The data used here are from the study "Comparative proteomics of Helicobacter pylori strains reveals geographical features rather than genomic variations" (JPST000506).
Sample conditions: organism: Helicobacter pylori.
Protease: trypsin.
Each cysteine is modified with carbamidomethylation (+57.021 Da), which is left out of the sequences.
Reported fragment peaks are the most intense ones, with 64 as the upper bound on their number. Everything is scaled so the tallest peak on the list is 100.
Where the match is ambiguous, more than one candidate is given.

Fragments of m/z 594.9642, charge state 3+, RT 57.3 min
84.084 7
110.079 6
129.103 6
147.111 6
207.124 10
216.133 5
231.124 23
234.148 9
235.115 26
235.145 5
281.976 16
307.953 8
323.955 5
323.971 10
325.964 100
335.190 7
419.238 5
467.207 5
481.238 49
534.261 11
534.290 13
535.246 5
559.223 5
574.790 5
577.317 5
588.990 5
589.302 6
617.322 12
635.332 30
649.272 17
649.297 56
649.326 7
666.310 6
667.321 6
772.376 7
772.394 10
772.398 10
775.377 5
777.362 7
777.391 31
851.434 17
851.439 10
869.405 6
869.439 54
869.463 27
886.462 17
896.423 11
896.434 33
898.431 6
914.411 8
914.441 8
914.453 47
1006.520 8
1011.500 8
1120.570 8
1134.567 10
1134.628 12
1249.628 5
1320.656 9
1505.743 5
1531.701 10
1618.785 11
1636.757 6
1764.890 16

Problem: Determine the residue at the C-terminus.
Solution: The residue is lysine (K).

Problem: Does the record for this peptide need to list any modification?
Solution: No.

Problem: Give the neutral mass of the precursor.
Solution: Take the m/z, subtract 1.00728, multiply what remains by 3, and you get 1781.871 Da.

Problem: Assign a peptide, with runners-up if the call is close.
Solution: VYRDDKHPHTAQTSK
Confidence in the match: 0.99

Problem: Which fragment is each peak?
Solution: 147.11 -> y1, 234.15 -> y2, 335.19 -> y3, 534.29 -> y5, 635.33 -> y6, 772.39 -> y7, 869.44 -> y8, 1006.52 -> y9, 419.24 -> b3, 534.26 -> b4, 649.30 -> b5, 777.39 -> b6, 914.45 -> b7, 1011.50 -> b8, 574.79 -> b9(2+), 1249.63 -> b10, 1320.66 -> b11, 775.38 -> b13(2+), 1636.76 -> b14, 129.10 -> y1-H2O, 216.13 -> y2-H2O, 617.32 -> y6-H2O, 851.44 -> y8-H2O, 896.43 -> b7-H2O, 1618.79 -> b14-H2O, 235.15 -> a2, 589.30 -> prec-NH3(3+)

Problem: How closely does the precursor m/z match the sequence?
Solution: From the calculated m/z, 594.9676, an error of -5.7 ppm follows.

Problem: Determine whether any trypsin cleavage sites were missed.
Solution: 2: after R3 and K6.

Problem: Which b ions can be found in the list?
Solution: b3, b4, b5, b6, b7, b8, b9, b10, b11, b13 and b14.